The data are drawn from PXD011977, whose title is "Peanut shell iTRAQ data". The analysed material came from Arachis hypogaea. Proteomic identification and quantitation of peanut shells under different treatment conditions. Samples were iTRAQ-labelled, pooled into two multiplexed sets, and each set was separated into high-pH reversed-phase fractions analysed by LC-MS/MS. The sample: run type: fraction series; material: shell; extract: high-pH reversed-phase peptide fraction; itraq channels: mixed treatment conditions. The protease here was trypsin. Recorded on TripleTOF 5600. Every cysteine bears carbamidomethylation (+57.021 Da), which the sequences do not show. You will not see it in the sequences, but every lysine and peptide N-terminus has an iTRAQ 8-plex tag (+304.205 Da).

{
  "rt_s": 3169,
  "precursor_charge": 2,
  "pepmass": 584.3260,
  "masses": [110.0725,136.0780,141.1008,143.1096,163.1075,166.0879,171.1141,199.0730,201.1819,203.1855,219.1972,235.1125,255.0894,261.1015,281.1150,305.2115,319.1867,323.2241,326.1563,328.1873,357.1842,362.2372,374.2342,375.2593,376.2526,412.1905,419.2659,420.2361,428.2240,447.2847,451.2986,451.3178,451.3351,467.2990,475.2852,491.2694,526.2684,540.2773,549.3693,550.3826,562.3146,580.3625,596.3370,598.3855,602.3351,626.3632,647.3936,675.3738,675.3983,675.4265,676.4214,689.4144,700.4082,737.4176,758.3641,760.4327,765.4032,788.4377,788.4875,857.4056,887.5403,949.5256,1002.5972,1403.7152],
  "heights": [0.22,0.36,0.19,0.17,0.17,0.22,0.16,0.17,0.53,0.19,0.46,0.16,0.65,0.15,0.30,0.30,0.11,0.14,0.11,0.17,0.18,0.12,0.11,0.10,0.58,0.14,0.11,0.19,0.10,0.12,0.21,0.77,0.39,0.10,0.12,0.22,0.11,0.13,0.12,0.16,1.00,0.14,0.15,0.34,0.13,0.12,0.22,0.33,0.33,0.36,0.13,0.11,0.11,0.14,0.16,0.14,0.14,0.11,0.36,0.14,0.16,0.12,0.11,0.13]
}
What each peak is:
166.0879	y1
281.1150	y2
376.2526	b1
447.2847	b2
562.3146	b3
675.3983	b4
788.4875	b5
887.5403	b6
1002.5972	b7
328.1873	LVD internal
Likeliest peptide: AADLLVDF, probability 99%
Modified residues: only the fixed ones
Matched intensity: 24%
Bonds covered: 7 of 7
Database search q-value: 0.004
Neutral mass: 1166.637 Da
Termini: one end was not made by the enzyme